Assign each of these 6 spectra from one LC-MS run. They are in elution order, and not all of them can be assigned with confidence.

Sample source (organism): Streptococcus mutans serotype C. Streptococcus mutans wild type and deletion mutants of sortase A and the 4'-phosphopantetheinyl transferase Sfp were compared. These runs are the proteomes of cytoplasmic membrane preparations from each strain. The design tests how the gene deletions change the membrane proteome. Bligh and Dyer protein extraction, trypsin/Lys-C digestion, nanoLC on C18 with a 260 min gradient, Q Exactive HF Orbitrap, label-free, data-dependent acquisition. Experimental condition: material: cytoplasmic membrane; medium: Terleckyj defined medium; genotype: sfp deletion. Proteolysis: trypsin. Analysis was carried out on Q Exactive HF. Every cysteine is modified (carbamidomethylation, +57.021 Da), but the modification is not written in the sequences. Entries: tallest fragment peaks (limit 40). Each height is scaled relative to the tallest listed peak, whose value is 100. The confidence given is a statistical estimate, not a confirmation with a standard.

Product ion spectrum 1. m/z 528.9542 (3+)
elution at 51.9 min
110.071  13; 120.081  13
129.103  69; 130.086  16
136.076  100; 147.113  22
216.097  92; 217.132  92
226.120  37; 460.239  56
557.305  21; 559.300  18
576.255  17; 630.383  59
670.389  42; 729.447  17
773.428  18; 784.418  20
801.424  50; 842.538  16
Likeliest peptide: TADRLLMPQVPTDK
Probability correct: 0.90
Annotation:
110.071  13 [unknown]; 120.081  13 [unknown]
129.103  69 [y1-H2O]; 130.086  16 [y1-NH3]
136.076  100 [unknown]; 147.113  22 [y1]
216.097  92 [unknown]; 217.132  92 [unknown]
226.120  37 [unknown]; 460.239  56 [y4]
557.305  21 [b5]; 559.300  18 [y5]
576.255  17 [unknown]; 630.383  59 [unknown]
670.389  42 [b6]; 729.447  17 [unknown]
773.428  18 [a7]; 784.418  20 [y7]
801.424  50 [b7]; 842.538  16 [unknown]

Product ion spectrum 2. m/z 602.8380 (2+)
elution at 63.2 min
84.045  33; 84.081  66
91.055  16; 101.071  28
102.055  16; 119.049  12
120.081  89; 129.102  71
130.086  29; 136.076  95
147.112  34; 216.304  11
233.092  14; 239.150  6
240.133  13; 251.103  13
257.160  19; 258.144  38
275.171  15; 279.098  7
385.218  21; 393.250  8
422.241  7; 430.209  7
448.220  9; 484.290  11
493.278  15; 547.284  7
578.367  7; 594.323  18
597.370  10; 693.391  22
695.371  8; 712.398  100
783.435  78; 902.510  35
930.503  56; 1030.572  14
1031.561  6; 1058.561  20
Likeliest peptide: RLDVLDAFQK
Probability correct: 0.99
Annotation:
84.045  33 [immonium Q-NH3]; 84.081  66 [immonium K-NH3]
91.055  16 [unknown]; 101.071  28 [immonium Q]
102.055  16 [unknown]; 119.049  12 [unknown]
120.081  89 [immonium F]; 129.102  71 [y1-H2O]
130.086  29 [y1-NH3]; 136.076  95 [unknown]
147.112  34 [y1]; 216.304  11 [unknown]
233.092  14 [unknown]; 239.150  6 [unknown]
240.133  13 [unknown]; 251.103  13 [unknown]
257.160  19 [y2-H2O]; 258.144  38 [y2-NH3]
275.171  15 [y2]; 279.098  7 [unknown]
385.218  21 [b3]; 393.250  8 [unknown]
422.241  7 [y3]; 430.209  7 [unknown]
448.220  9 [unknown]; 484.290  11 [b4]
493.278  15 [y4]; 547.284  7 [unknown]
578.367  7 [unknown]; 594.323  18 [precursor-NH3^2+]
597.370  10 [b5]; 693.391  22 [unknown]
695.371  8 [b6-NH3]; 712.398  100 [b6]
783.435  78 [b7]; 902.510  35 [a8]
930.503  56 [b8]; 1030.572  14 [a9]
1031.561  6 [unknown]; 1058.561  20 [b9]

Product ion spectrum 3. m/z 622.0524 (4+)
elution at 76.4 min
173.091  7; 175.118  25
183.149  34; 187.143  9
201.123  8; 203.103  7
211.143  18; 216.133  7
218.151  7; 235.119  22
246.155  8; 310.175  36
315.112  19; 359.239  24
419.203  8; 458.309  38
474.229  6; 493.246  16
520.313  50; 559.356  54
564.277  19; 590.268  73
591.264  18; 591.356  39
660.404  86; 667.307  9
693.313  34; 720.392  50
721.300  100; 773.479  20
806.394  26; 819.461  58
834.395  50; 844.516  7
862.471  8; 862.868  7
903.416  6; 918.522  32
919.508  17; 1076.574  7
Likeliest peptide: RFDNGMICATENSAVVEAPIYK
Probability correct: 0.90
Annotation:
173.091  7 [internal AT]; 175.118  25 [unknown]
183.149  34 [internal PI-CO]; 187.143  9 [unknown]
201.123  8 [unknown]; 203.103  7 [unknown]
211.143  18 [internal PI]; 216.133  7 [unknown]
218.151  7 [unknown]; 235.119  22 [unknown]
246.155  8 [unknown]; 310.175  36 [y2]
315.112  19 [unknown]; 359.239  24 [unknown]
419.203  8 [b3]; 458.309  38 [unknown]
474.229  6 [unknown]; 493.246  16 [unknown]
520.313  50 [y4]; 559.356  54 [unknown]
564.277  19 [unknown]; 590.268  73 [b5]
591.264  18 [unknown]; 591.356  39 [y5]
660.404  86 [unknown]; 667.307  9 [unknown]
693.313  34 [a6]; 720.392  50 [y6]
721.300  100 [b6]; 773.479  20 [unknown]
806.394  26 [a7]; 819.461  58 [y7]
834.395  50 [b7]; 844.516  7 [unknown]
862.471  8 [unknown]; 862.868  7 [unknown]
903.416  6 [unknown]; 918.522  32 [y8]
919.508  17 [unknown]; 1076.574  7 [unknown]

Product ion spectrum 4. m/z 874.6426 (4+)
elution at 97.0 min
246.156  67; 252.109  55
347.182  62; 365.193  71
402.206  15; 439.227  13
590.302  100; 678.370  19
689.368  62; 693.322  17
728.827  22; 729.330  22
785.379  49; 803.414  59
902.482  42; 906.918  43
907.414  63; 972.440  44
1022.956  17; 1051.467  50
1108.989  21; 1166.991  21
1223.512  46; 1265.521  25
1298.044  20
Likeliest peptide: HNLPQVNVM[Oxidation]NDDGTMNELAGEFAGMDRFEAR at M+1
Probability correct: 0.90
Annotation:
246.156  67 [y2]; 252.109  55 [b2]
347.182  62 [b3-H2O]; 365.193  71 [b3]
402.206  15 [b7^2+]; 439.227  13 [internal PQVN]
590.302  100 [b5]; 678.370  19 [y5]
689.368  62 [b6]; 693.322  17 [y12^2+]
728.827  22 [y13^2+]; 729.330  22 [y13^2+ isotope]
785.379  49 [y14^2+]; 803.414  59 [b7]
902.482  42 [b8]; 906.918  43 [y16^2+]
907.414  63 [y7-NH3]; 972.440  44 [y17^2+]
1022.956  17 [y18^2+]; 1051.467  50 [y19^2+]
1108.989  21 [y20^2+]; 1166.991  21 [unknown]
1223.512  46 [y22^2+]; 1265.521  25 [unknown]
1298.044  20 [unknown]

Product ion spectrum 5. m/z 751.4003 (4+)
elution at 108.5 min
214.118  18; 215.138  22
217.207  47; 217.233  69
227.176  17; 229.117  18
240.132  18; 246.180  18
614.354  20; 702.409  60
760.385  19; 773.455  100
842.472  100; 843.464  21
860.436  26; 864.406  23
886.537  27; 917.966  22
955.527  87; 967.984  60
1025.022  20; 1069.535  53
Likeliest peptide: LKTGDVVEIITNSNSFGPSRDWINIVK
Probability correct: 0.60
Annotation:
214.118  18 [unknown]; 215.138  22 [unknown]
217.207  47 [unknown]; 217.233  69 [unknown]
227.176  17 [unknown]; 229.117  18 [unknown]
240.132  18 [unknown]; 246.180  18 [y2]
614.354  20 [b6]; 702.409  60 [unknown]
760.385  19 [unknown]; 773.455  100 [unknown]
842.472  100 [b8]; 843.464  21 [unknown]
860.436  26 [y15^2+]; 864.406  23 [unknown]
886.537  27 [unknown]; 917.966  22 [unknown]
955.527  87 [b9]; 967.984  60 [y17^2+]
1025.022  20 [unknown]; 1069.535  53 [unknown]

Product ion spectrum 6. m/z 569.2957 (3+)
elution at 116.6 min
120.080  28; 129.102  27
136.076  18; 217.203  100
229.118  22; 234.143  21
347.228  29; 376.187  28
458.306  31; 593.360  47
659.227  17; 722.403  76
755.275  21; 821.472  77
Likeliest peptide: LNDDENAIVEFVLSK
Probability correct: 0.90
Annotation:
120.080  28 [immonium F]; 129.102  27 [y1-H2O]
136.076  18 [unknown]; 217.203  100 [unknown]
229.118  22 [internal VE]; 234.143  21 [y2]
347.228  29 [y3]; 376.187  28 [internal VEF]
458.306  31 [unknown]; 593.360  47 [y5]
659.227  17 [unknown]; 722.403  76 [y6]
755.275  21 [b7-NH3]; 821.472  77 [y7]